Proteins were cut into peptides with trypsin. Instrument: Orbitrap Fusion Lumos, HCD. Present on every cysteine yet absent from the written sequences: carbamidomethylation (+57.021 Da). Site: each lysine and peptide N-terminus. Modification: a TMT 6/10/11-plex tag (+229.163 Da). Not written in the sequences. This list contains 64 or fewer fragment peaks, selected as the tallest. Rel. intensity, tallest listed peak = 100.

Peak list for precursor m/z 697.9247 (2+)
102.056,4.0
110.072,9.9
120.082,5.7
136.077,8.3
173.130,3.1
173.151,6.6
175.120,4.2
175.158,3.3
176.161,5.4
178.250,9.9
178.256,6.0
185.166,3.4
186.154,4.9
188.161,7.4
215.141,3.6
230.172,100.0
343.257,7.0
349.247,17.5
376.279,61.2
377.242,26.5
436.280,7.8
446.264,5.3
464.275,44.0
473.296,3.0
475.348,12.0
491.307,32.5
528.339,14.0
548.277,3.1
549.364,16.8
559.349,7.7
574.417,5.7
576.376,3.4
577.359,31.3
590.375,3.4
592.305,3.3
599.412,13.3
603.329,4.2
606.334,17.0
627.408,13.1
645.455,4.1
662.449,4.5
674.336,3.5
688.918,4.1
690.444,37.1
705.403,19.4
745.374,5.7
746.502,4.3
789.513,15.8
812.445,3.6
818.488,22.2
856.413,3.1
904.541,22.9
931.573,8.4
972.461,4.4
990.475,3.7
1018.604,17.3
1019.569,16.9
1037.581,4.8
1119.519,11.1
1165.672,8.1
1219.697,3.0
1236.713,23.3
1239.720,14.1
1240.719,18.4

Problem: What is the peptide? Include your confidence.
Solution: FSILVDDK 99%

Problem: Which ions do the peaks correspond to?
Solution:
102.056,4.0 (none)
110.072,9.9 (none)
120.082,5.7 (imm. F)
136.077,8.3 (none)
173.130,3.1 (none)
173.151,6.6 (none)
175.120,4.2 (none)
175.158,3.3 (none)
176.161,5.4 (none)
178.250,9.9 (none)
178.256,6.0 (none)
185.166,3.4 (none)
186.154,4.9 (none)
188.161,7.4 (none)
215.141,3.6 (none)
230.172,100.0 (whole tag)
343.257,7.0 (none)
349.247,17.5 (a1)
376.279,61.2 (y1)
377.242,26.5 (b1)
436.280,7.8 (a2)
446.264,5.3 (b2-18)
464.275,44.0 (b2)
473.296,3.0 (y2-18)
475.348,12.0 (none)
491.307,32.5 (y2)
528.339,14.0 (none)
548.277,3.1 (none)
549.364,16.8 (a3)
559.349,7.7 (b3-18)
574.417,5.7 (none)
576.376,3.4 (none)
577.359,31.3 (b3)
590.375,3.4 (none)
592.305,3.3 (none)
599.412,13.3 (none)
603.329,4.2 (none)
606.334,17.0 (y3)
627.408,13.1 (none)
645.455,4.1 (none)
662.449,4.5 (a4)
674.336,3.5 (none)
688.918,4.1 (precursor-18^2+)
690.444,37.1 (b4)
705.403,19.4 (y4)
745.374,5.7 (none)
746.502,4.3 (none)
789.513,15.8 (b5)
812.445,3.6 (none)
818.488,22.2 (y5)
856.413,3.1 (none)
904.541,22.9 (b6)
931.573,8.4 (y6)
972.461,4.4 (none)
990.475,3.7 (none)
1018.604,17.3 (y7)
1019.569,16.9 (b7)
1037.581,4.8 (none)
1119.519,11.1 (none)
1165.672,8.1 (none)
1219.697,3.0 (none)
1236.713,23.3 (none)
1239.720,14.1 (none)
1240.719,18.4 (none)

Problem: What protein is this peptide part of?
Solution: Type I restriction enzyme endonuclease subunit (Dhaf_3955, B8FSI0), residues 248 to 255.

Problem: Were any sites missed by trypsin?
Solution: None present.

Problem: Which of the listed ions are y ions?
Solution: y1, y2, y3, y4, y5, y6 and y7.